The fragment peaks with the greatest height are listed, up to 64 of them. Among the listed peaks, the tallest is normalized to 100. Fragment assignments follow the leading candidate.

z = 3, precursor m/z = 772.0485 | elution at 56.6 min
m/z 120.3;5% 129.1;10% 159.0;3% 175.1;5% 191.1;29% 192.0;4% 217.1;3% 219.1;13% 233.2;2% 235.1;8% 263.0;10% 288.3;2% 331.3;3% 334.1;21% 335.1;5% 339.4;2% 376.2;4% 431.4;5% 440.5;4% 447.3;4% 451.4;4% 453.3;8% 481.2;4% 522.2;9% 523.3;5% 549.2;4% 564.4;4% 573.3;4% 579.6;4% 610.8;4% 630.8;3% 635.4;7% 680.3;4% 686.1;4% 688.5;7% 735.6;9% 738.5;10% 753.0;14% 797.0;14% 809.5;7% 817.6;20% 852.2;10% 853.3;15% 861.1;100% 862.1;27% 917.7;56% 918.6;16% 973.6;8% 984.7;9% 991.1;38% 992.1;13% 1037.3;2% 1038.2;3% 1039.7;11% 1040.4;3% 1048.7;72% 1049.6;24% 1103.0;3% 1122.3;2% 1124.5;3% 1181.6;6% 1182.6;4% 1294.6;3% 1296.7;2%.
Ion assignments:
mz,ion
573.3,y10^2+
688.5,y12^2+ +TE
753.0,y13^2+ +E
817.6,y14^2+ +E
861.1,y15^2+ +S
917.7,y16^2+ +L
991.1,y17^2+ +F
1048.7,y18^2+ +D
1122.3,y19^2+ +F
219.1,b2 +AF
334.1,b3 +D
481.2,b4 +F
1040.4,b9
129.1,y1-H2O
852.2,y15-H2O^2+
1039.7,y18-H2O^2+
191.1,a2
First choice: AFDFLSEETEASLASRREQK (high, 99%)
PTMs: none; Calculated monoisotopic mass: 2313.1237 Da; Share of listed intensity explained: 57%; Backbone bonds with an ion: 10 of 19; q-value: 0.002; Organism: Mus musculus; Order taken from the database: A11-K20

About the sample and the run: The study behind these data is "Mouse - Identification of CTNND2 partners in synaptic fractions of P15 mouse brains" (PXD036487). Organism(s): Mus musculus. Recorded for this sample: strain: Swiss; material: brain synaptic membrane fraction; time: postnatal day 15. The enzyme used for digestion was trypsin. Fragmentation: HCD; instrument: Orbitrap Fusion. Low-resolution MS/MS; allow 0.5 m/z on fragment masses.